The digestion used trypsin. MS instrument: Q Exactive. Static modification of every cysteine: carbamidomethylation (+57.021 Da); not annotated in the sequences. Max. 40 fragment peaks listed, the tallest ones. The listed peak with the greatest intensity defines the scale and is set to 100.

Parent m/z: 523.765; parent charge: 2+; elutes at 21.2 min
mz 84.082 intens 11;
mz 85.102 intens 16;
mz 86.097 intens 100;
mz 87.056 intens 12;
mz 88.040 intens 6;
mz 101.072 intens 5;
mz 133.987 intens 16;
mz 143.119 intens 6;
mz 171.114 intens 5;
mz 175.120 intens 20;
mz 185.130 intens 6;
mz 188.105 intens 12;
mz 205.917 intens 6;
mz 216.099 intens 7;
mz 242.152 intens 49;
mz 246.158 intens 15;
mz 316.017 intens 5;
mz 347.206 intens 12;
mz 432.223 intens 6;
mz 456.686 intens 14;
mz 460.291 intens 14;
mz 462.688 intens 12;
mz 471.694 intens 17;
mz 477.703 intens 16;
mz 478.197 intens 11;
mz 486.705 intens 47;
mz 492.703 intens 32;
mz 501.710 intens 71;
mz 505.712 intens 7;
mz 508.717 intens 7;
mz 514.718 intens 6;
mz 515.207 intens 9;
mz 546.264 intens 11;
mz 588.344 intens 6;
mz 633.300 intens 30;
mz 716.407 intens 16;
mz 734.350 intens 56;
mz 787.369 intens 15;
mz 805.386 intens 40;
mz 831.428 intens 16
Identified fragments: 175.120 = y1 | 246.158 = y2 | 432.223 = y4 | 546.264 = y5 | 633.300 = y6 | 734.350 = y7 | 805.386 = y8 | 242.152 = b3 | 787.369 = y8-H2O | 101.072 = a2 | 143.119 = internal GL-CO | 171.114 = internal GL | 185.130 = internal LA | 86.097 = L/I immonium | 87.056 = N immonium
Possible sequences:
  AGLATSNGEAR, 99%
Bond coverage: 7 of 10; Observed mass: 1045.515 Da